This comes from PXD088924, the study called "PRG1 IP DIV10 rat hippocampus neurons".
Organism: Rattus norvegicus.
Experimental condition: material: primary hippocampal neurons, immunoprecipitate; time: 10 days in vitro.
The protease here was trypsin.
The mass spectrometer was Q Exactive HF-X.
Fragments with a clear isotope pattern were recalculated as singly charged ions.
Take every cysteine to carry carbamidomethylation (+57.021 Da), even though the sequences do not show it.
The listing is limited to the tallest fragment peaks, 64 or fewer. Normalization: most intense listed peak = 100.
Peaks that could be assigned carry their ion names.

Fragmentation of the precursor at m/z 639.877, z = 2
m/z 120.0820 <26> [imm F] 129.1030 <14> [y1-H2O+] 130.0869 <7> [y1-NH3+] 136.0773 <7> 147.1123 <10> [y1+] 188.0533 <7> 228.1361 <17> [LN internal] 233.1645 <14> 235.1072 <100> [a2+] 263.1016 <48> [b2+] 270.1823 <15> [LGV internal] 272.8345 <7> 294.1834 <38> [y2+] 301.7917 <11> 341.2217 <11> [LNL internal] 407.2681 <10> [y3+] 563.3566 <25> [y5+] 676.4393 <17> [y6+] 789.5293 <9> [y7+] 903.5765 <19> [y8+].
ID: DFLNLLGVIFK [very high]
Explained intensity: 89%
Cleavages seen: 8 of 10
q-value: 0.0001
Protein's organism: Rattus norvegicus
Precursor neutral mass: 1277.739 Da